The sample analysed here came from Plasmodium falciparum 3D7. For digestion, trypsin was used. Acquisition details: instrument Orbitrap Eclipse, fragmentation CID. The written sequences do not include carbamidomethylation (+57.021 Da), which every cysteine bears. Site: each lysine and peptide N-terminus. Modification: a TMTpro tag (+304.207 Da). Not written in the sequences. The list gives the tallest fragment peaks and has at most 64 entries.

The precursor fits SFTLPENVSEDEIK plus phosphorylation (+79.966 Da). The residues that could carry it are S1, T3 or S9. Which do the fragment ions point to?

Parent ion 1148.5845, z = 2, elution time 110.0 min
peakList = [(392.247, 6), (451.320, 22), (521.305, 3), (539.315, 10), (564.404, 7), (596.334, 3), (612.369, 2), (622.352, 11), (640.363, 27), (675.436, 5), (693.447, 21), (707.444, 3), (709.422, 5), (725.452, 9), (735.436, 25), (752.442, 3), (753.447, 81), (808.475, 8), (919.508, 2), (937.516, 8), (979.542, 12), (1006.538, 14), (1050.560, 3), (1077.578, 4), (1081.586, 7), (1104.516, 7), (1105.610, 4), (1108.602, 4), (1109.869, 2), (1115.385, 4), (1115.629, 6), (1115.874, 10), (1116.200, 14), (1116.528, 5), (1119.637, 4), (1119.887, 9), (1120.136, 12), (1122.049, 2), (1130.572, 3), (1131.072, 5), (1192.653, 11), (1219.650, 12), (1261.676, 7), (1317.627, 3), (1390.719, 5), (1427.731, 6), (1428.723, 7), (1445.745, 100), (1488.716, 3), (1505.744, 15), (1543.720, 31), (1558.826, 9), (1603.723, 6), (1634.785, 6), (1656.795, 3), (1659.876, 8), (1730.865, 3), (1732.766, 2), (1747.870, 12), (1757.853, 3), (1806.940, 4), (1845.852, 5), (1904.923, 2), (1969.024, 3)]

The ion evidence from b3 at 640.363, b4 at 753.447 and y10 at 1543.720 matches a modified S9 and not a modification on T3. Modification at S9 explains b3 at 640.363, b4 at 753.447 and y10 at 1543.720; modification at S1 does not. S9 bears the modification, and the peptide is SFTLPENVS(ph)EDEIK.

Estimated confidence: 0.99
Fragment annotation:
ion	m/z
y1	451.32
y2	564.40
y3	693.45
y4	808.48
y5	937.52
y6	1104.52
y8	1317.63
y10	1543.72
y11	1656.80
y12	1757.85
y13	1904.92
b1	392.25
b2	539.32
b3	640.36
b4	753.45
b6	979.54
b8	1192.65
b11	1603.72
b12	1732.77
b13	1845.85
y3-H2O	675.44
y5-H2O	919.51
y6-H3PO4	1006.54
y7-H3PO4	1105.61
y8-H3PO4	1219.65
y10-H3PO4	1445.75
y11-H3PO4	1558.83
y12-H3PO4	1659.88
y13-H3PO4	1806.94
b2-H2O	521.31
b3-H2O	622.35
b4-H2O	735.44
b9-H3PO4	1261.68
b10-H3PO4	1390.72
b11-H3PO4	1505.74
b12-H3PO4	1634.79
b13-H3PO4	1747.87
a3	612.37
a4	725.45